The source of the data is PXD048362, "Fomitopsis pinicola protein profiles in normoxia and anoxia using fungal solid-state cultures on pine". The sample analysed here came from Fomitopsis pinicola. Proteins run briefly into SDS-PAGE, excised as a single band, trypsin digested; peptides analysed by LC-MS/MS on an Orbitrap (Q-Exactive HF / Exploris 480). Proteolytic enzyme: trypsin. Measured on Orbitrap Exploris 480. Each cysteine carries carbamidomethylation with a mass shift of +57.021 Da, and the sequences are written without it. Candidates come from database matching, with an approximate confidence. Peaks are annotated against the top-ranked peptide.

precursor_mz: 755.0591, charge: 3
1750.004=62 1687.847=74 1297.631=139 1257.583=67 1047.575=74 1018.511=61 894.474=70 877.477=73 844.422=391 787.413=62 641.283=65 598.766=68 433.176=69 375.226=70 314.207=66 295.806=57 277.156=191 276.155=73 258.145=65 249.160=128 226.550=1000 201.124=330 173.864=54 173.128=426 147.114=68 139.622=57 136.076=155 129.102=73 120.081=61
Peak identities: 129.102 y1-H2O | 136.076 immonium Y | 147.114 y1 | 173.128 a2 | 201.124 b2 | 249.160 int. LY-CO | 258.145 y2-H2O | 276.155 y2 | 277.156 int. LY | 314.207 b3 | 375.226 y3 | 433.176 int. PGYD | 844.422 y16++ | 877.477 y8 | 1047.575 y10 | 1687.847 y16
Peptide call: TVLYVPGYDHAGISTQSVVEK (prob. 90%)
Calculated mass: 2262.1532 Da
Bond coverage: 8 of 20
Precursor neutral mass: 2262.155 Da
Order not fixed by the main ion series: T1-V2, Y4-V5, P6-A11, G12-I13, S14-V18